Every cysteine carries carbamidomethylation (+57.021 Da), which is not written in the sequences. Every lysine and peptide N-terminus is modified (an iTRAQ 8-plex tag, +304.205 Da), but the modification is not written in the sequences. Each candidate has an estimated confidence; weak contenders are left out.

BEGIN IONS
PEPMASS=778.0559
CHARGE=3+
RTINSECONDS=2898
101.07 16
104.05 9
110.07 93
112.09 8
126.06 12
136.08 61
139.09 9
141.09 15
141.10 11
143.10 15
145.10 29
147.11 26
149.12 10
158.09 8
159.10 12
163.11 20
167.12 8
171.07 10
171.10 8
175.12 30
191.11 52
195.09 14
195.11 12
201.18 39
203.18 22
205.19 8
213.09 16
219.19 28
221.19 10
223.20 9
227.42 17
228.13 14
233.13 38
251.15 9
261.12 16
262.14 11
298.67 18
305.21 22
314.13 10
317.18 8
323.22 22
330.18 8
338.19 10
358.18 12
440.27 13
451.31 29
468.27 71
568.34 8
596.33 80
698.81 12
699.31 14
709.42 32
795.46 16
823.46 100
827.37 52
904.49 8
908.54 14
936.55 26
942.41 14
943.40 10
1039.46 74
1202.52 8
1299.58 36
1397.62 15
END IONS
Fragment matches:
y1 175.12
y2 338.19
y6 827.37
y7 942.41
y8 1039.46
y9 1202.52
y10 1299.58
y11^2 698.81
b1 468.27
b2 596.33
b3 709.42
b4 823.46
b5 936.55
y1-17 158.09
a1 440.27
a2 568.34
int. PP-28 167.12
int. PP 195.11
int. PD 213.09
int. LN 228.13
int. PY-28 233.13
int. PY 261.12
int. PDT 314.13
int. PPY 358.18
Q immonium 101.07
R-17 immonium 112.09
Y immonium 136.08
Ranking: {"YQLNLPPYPDTECVYR": "99%"}
Theoretical neutral mass: 2331.1512 Da
Explained intensity: 54%
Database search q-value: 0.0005
Species: Capra hircus
Observed mass: 2331.146 Da

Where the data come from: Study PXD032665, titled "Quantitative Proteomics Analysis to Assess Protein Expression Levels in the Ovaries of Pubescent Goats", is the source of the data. The sample under study is from Capra hircus. The sample: strain: Anhui white goat; material: ovary; itraq mix: prepubertal and pubertal ovaries. Proteolysis was carried out with trypsin. These spectra were measured on Q Exactive HF.